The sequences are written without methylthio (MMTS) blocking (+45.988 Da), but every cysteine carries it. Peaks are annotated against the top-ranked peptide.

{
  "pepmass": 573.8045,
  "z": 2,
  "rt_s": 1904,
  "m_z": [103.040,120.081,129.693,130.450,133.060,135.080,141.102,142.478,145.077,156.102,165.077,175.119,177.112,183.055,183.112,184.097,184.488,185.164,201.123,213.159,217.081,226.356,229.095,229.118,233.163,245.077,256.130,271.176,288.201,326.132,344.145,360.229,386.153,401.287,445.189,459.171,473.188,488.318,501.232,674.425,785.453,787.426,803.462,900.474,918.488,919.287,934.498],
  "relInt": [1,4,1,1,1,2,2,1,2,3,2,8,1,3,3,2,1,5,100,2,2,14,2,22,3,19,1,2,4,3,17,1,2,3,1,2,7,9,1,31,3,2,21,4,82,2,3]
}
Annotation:
| m/z | ion |
|---|---|
| 175.119 | y1 |
| 201.123 | a2 |
| 217.081 | int(DE-CO) |
| 229.118 | b2 |
| 245.077 | int(DE) |
| 271.176 | y2-NH3 |
| 288.201 | y2 |
| 326.132 | b3-H2O |
| 344.145 | b3 |
| 401.287 | y3 |
| 445.189 | a4 |
| 473.188 | b4 |
| 488.318 | y4 |
| 674.425 | y6 |
| 785.453 | y7-H2O |
| 803.462 | y7 |
| 900.474 | y8-H2O |
| 918.488 | y8 |
Plausible peptides:
1. DIDEVSSLLR: 99%
Modifications: none
Elemental formula: C48H83N13O19
Share of listed intensity explained: 82%
Taxon: Homo sapiens
Observed mass: 1145.594 Da

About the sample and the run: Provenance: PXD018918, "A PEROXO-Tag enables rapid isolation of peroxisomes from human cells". The sample comes from Homo sapiens. The study introduces a peroxisome-targeted 3XHA epitope tag (PEROXO-Tag) and an anti-HA immunoprecipitation workflow for rapid isolation of peroxisomes from HEK293T cells, characterised by proteomics. The sample: strain: HEK293T; material: peroxisome immunoprecipitate; extract: anti-HA immunoprecipitation (PEROXO-IP); pool: Control-PEROXO and HA-PEROXO cells combined, high pH fractionated. The digestion used trypsin. Instrument: Q Exactive HF-X, HCD.